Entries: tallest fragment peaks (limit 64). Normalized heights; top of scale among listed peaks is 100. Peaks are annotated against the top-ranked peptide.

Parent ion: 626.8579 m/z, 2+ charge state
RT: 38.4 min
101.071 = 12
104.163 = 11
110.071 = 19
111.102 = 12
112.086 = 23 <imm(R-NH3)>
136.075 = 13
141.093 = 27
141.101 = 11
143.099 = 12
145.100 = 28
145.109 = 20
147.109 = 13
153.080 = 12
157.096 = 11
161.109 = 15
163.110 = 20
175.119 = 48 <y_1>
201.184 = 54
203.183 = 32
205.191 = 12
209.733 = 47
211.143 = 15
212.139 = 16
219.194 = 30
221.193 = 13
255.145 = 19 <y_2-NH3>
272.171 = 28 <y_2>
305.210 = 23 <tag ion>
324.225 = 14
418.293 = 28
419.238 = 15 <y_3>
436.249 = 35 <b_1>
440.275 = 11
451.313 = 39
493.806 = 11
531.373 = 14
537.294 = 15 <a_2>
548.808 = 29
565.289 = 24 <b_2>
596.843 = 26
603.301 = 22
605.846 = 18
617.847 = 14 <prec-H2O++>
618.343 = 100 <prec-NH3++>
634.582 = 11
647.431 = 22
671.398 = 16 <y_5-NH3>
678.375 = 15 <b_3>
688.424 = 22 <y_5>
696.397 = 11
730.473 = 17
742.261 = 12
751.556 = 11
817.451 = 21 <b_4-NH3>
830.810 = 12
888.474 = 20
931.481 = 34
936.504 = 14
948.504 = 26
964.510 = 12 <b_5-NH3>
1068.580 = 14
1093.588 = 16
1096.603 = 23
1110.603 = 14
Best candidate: [+304.2054]-MELRFPR, very strong
Elemental formula: C49[13C]7H93N16[15N]O13S; Error: -4.2 ppm; Intensity explained: 32%; Bonds covered: 6 of 6; Measured neutral mass: 1251.701 Da; Order taken from the database: none

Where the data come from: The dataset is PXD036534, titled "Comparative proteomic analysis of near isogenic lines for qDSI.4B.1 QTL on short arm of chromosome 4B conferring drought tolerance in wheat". Taxonomy: Triticum aestivum. The digesting enzyme was trypsin. Note that the instrument was Q Exactive HF.